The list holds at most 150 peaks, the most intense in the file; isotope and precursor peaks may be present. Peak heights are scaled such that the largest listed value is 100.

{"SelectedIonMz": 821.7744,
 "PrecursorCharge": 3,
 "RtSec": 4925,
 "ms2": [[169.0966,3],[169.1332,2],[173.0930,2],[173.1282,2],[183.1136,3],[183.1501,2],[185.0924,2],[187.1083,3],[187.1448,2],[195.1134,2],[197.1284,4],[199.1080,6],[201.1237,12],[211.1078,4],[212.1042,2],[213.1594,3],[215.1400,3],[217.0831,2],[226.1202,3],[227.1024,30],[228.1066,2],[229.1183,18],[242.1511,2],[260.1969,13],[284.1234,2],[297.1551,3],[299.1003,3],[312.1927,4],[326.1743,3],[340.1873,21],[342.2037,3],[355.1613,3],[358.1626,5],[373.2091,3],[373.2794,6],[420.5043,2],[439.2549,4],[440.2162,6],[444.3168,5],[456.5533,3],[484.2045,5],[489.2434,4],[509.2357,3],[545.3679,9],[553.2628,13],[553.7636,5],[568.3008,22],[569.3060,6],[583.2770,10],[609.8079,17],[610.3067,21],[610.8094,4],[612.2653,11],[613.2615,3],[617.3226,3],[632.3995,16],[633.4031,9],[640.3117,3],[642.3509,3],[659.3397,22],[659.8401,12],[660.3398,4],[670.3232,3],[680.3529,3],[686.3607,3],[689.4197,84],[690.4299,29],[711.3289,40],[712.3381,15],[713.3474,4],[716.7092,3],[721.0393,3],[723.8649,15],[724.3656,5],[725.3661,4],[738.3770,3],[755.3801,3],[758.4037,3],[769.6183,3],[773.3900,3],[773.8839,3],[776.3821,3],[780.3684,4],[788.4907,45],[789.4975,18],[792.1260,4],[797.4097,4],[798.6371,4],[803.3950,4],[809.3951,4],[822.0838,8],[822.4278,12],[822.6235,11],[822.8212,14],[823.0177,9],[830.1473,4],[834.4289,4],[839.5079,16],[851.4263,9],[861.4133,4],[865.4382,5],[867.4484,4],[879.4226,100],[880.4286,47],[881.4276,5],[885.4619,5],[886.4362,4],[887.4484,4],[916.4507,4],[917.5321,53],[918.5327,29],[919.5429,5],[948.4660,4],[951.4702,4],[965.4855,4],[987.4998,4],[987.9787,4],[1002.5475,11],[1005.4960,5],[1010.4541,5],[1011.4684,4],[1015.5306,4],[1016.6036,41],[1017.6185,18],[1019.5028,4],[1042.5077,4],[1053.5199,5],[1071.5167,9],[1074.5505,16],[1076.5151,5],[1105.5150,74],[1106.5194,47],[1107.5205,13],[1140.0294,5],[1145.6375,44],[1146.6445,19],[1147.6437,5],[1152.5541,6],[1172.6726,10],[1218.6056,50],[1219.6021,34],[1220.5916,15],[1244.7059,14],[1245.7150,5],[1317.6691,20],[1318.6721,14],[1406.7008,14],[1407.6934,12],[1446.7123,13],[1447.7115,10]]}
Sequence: VPGEAEQPAPELVEVEVGSTALLK as its M+1 isotope [90%]
Elemental formula: C109H180N26O38
Backbone bonds with an ion: 16 of 23
Protein: Cell surface glycoprotein MUC18 (MCAM, P43121)
Species: Homo sapiens
Stretches of unproven order: V1-P2, G3-E6, P8-A9, P10-E11, L23-K24
Fragment ions: internal-PA at 169.10, a2 at 169.13, internal-TA at 173.09, y3++ at 187.14, b2 at 197.13, internal-PE-CO at 199.11, internal-VE-CO at 201.12, internal-VE-H2O at 211.11, internal-LV at 213.16, internal-QP at 226.12, internal-PE at 227.10, internal-PE iso1 at 228.11, internal-VE at 229.12, y2 at 260.20, internal-PGE at 284.12, internal-QPA at 297.16, internal-PEL at 340.19, internal-ELV at 342.20, internal-EQP at 355.16, internal-EVE at 358.16, internal-STAL at 373.21, y3 at 373.28, internal-PELV at 439.25, y4 at 444.32, internal-PGEAE at 484.20, y5 at 545.37, internal-PELVE at 568.30, internal-PELVE iso1 at 569.31, b6 at 583.28, internal-PGEAEQ at 612.27, y6 at 632.40, y6 iso1 at 633.40, y7 at 689.42, b7 at 711.33, b7 iso1 at 712.34, b7 iso2 at 713.35, y8 at 788.49, y8 iso1 at 789.50, a9 at 851.43, b9-H2O at 861.41, b9 at 879.42, b9 iso1 at 880.43, b9 iso2 at 881.43, y9 at 917.53, y9 iso1 at 918.53, y9 iso2 at 919.54, y10 at 1016.60, b11 at 1105.52, b11 iso1 at 1106.52, b11 iso2 at 1107.52, y11 at 1145.64, y11 iso1 at 1146.64, y11 iso2 at 1147.64, b12 at 1218.61, b12 iso1 at 1219.60, y12 at 1244.71, y12 iso1 at 1245.72, b13 at 1317.67, b13 iso1 at 1318.67, b14 at 1446.71, b14 iso1 at 1447.71

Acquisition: The sample analysed here came from Homo sapiens. Sample details: strain: U2OS; treatment: untreated; time: 0 h; extract: His10-SUMO-2 conjugate purification (denaturing). Fragmentation method: HCD.